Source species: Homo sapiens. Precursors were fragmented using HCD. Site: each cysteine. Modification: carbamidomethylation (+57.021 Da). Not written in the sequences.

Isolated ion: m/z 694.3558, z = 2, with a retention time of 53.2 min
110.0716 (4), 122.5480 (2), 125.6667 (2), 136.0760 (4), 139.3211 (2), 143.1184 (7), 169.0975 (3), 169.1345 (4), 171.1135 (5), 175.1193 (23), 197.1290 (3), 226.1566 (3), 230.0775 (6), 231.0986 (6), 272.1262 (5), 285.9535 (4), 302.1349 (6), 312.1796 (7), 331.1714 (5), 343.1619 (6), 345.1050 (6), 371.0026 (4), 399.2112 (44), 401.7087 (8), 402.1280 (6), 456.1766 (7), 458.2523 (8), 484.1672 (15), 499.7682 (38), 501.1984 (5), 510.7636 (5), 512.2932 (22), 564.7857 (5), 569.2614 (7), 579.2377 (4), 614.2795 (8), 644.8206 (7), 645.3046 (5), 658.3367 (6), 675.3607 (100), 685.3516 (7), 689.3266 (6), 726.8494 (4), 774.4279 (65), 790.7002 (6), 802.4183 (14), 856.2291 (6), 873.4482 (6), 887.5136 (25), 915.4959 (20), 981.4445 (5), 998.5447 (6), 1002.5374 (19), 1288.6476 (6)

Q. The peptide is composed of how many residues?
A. It has 12 residues.

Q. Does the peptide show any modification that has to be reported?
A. Modifications to report: none.

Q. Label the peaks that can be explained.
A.
y1 +R: 175.1193
y2 +H: 312.1796
y3 +S: 399.2112
y4 +I: 512.2932
y5 +Y: 675.3607
y6 +V: 774.4279
y7 +L: 887.5136
y8 +D: 1002.5374
y11 +GDN: 1288.6476
y11²⁺: 644.8206
b3 +VGD: 272.1262
b5 +ND: 501.1984
b6 +L: 614.2795
y5-NH3: 658.3367
b5-NH3: 484.1672
prec-H2O²⁺: 685.3516
DN internal: 230.0775
NDL internal: 343.1619
DND internal: 345.1050
GDND internal: 402.1280
H immonium: 110.0716
Y immonium: 136.0760

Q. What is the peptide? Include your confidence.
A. VGDNDLVYISHR
Estimated probability: 99%

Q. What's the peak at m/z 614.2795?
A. m/z 614.2795 represents b6, namely the first 6 residues (VGDNDL), charge 1+.

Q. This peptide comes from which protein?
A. Leucine-rich repeat and immunoglobulin-like domain-containing nogo receptor-interacting protein 1 (LINGO1, Q96FE5), residues 174 to 185; it is shared, with other genes numbering 1.

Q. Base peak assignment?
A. At m/z 675.3607: y5, corresponding to the last 5 residues (YISHR), charge 1+.